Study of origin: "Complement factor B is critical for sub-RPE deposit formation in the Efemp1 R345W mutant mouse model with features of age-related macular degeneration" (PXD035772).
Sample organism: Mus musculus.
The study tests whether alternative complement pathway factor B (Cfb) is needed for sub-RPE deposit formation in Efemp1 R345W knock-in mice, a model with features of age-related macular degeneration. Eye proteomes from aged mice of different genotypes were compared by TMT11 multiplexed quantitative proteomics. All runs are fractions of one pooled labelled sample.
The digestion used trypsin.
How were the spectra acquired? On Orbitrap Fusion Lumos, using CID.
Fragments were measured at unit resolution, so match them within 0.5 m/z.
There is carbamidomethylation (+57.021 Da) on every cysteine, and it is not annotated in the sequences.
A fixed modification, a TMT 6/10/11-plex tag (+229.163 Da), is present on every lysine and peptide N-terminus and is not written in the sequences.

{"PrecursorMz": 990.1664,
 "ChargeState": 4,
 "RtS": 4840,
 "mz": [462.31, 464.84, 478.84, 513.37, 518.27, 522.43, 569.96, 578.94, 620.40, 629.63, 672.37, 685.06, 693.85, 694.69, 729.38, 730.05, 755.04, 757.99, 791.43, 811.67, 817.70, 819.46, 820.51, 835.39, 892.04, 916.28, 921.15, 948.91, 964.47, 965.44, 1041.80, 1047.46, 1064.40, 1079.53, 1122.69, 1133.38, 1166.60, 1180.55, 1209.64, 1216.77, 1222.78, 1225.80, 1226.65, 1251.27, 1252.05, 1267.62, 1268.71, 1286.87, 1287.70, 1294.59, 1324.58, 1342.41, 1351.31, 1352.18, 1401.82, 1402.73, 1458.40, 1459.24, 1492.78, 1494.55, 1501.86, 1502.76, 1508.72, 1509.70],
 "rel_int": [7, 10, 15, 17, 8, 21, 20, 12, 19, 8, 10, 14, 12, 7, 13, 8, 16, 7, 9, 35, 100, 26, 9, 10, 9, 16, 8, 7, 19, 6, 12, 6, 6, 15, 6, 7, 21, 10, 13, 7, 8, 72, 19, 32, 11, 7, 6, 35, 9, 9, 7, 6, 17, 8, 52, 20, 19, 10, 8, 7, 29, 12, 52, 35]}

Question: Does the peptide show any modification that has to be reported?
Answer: Nope.

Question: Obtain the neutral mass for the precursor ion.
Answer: M = (m/z − 1.00728) × 4 = 3956.636 Da.

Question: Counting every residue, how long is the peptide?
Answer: Peptide length = 33 residues.

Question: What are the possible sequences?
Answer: CQPGFHSLTEAGCRPCSCDPSGSTDECNVETGR
Match confidence: 99%

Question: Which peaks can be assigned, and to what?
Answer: 462.31 (y4); 478.84 (b6++); 518.27 (b2); 522.43 (b7++); 578.94 (b8++); 629.63 (b9++); 672.37 (b4); 693.85 (b10++); 729.38 (b11++); 755.04 (y14++); 757.99 (b12++); 791.43 (a5); 817.70 (b19+++); 819.46 (b5); 820.51 (b5 iso1); 835.39 (y7); 916.28 (b14++); 964.47 (y8); 965.44 (y8 iso1); 1047.46 (y28+++); 1064.40 (y19++); 1079.53 (y9); 1166.60 (b29+++); 1180.55 (y10); 1216.77 (b19-H2O++); 1222.78 (y21++); 1225.80 (b19++); 1251.27 (y22++); 1267.62 (y11); 1268.71 (y11 iso1); 1286.87 (y23++); 1324.58 (y12); 1351.31 (y24++); 1401.82 (y25++); 1458.40 (y26++); 1492.78 (y27-H2O++); 1501.86 (y27++); 1508.72 (y14); 1509.70 (y14 iso1)

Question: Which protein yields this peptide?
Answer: Laminin subunit gamma-1 (Lamc1, F8VQJ3), residues 428 to 460.

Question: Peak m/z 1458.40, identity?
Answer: What appears at m/z 1458.40 is y26++, namely the last 26 residues (LTEAGCRPCSCDPSGSTDECNVETGR), charge 2+.

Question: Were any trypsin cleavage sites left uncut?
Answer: There are none.

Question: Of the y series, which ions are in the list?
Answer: y4, y7, y8, y9, y10, y11, y12, y14, y19, y21, y22, y23, y24, y25, y26, y27 and y28.